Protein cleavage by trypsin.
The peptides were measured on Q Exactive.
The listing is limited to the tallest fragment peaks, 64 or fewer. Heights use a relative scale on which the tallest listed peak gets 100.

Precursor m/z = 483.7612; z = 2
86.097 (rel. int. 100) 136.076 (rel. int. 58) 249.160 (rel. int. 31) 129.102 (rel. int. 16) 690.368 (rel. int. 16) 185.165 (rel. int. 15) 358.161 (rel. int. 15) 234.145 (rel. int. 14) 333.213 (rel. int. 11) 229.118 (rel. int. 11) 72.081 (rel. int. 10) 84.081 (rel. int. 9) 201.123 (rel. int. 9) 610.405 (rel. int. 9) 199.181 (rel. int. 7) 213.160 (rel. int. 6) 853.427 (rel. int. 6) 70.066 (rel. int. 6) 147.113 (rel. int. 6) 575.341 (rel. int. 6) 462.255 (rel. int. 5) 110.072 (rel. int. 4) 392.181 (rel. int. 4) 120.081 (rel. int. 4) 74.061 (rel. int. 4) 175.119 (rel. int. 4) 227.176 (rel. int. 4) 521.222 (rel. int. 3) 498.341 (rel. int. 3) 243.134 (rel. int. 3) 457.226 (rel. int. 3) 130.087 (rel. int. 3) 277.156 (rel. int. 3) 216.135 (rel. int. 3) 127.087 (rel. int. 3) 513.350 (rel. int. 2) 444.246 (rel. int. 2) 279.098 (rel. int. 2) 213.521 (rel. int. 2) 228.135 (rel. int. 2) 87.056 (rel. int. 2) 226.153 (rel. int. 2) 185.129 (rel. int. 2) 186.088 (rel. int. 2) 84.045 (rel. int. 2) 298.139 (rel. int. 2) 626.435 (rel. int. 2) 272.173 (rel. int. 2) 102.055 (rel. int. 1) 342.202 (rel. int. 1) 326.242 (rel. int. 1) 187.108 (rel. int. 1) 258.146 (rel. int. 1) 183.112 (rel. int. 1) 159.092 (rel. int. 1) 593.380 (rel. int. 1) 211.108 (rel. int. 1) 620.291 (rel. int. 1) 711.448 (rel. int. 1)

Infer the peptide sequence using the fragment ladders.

The precursor at m/z 483.7612, charge 2+, has a neutral mass of 965.508 Da.

y series from the C-terminal end, starting value H2O + H+ (19.018):
y1 147.113: +128.095 = K
y2 234.145: +87.032 = S
y3 333.213: +99.068 = V
y4 462.255: +129.042 = E
y5 575.341: +113.086 = L/I
y6 690.368: +115.027 = D
y7 853.427: +163.059 = Y
Step from the final y ion to the whole peptide (MH+): 113.09 = L/I

Stepping through the b ions from the N-terminus, beginning from a proton (1.007):
b2 277.156: +276.149 = a gap consistent with L/I + Y
b3 392.181: +115.025 = D

The peptide that matches is LYDIEVSK, with a calculated mass of 965.507 Da. The steps do not tell L from I, so the letters chosen there are not shown by the ladders.

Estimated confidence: confident, 99%
Fragment annotation: 86.097 [imm. L/I], 136.076 [imm. Y], 249.160 [a2+], 129.102 [y1-H2O+], 690.368 [y6+], 358.161 [internal DIE], 234.145 [y2+], 333.213 [y3+], 229.118 [internal DI], 72.081 [imm. V], 84.081 [imm. K-NH3], 201.123 [internal DI-CO], 853.427 [y7+], 147.113 [y1+], 575.341 [y5+], 462.255 [y4+], 392.181 [b3+], 521.222 [internal YDIE], 243.134 [internal IE], 457.226 [internal DIEV], 130.087 [y1-NH3+], 277.156 [b2+], 216.135 [y2-H2O+], 444.246 [y4-H2O+], 279.098 [internal YD], 84.045 [imm. E-H2O], 102.055 [imm. E], 342.202 [internal IEV], 187.108 [internal VS]